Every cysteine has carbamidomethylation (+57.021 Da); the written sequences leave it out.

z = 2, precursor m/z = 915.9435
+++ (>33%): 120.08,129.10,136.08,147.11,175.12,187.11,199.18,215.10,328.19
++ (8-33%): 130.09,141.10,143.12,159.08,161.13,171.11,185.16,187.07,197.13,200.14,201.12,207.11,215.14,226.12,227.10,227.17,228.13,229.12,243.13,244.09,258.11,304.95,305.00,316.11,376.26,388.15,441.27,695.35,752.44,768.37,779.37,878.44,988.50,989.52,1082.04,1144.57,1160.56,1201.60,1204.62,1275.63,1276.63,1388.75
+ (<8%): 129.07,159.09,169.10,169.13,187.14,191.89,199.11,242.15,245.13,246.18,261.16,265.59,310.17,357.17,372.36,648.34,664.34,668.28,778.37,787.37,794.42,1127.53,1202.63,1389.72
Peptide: [Gln->pyro-Glu]-QEFLEGGVGHVEMLFR - 0.90
Molecular formula: C83H123N21O24S
Calculated mass: 1829.8771 Da
Precursor error: -2.5 ppm
Intensity explained: 18%
Taxon: Mus musculus
Residues whose order the peaks leave open: Q1-F3, L4-E5, G6-V8, G9-H10, E12-F15
Annotation: 175.12: y1 | 695.35: y5 | 794.42: y6 | 988.50: y8 | 1201.60: y11 | 388.15: b3 | 120.08: F immonium

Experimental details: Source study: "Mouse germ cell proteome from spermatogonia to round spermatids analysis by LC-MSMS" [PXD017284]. Derived from Mus musculus. Sample details: material: male germ cells; fraction: fraction 3. Proteins were digested with trypsin. The instrument was Q Exactive HF, and the fragmentation method was HCD.